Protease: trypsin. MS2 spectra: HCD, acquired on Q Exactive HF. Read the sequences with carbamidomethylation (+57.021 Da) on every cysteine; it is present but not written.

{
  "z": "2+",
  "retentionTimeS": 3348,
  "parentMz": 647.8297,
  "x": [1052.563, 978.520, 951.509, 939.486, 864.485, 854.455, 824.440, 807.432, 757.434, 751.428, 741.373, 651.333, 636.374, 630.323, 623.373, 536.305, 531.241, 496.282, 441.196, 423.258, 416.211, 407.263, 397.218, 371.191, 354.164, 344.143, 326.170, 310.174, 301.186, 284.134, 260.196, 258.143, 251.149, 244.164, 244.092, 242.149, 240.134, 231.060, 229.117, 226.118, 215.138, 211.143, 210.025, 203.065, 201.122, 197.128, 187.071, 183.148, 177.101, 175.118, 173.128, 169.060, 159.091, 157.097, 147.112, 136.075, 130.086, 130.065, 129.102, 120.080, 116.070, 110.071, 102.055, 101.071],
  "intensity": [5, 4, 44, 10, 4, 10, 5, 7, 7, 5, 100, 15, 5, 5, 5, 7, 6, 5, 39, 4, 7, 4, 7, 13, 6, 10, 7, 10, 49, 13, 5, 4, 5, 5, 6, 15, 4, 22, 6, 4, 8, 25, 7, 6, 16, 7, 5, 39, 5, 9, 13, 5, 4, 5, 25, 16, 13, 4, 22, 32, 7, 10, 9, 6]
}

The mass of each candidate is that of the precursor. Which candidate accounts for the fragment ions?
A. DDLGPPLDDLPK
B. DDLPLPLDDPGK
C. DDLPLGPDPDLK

(B)
Ion matches (b and y): 5 for A, 12 for B and 9 for C.

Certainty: 0.99
Ions assigned: 129.102 [y1-H2O+]; 130.086 [y1-NH3+]; 147.112 [y1+]; 183.148 [internal LP-CO]; 201.122 [internal DL-CO]; 203.065 [a2+]; 211.143 [internal LP]; 229.117 [internal DL]; 231.060 [b2+]; 301.186 [y3+]; 326.170 [internal DLP]; 344.143 [b3+]; 371.191 [y7++]; 416.211 [y4+]; 441.196 [b4+]; 531.241 [y5+]; 536.305 [internal PLPLD]; 651.333 [b6+]; 741.373 [y7+]; 854.455 [y8+]; 951.509 [y9+]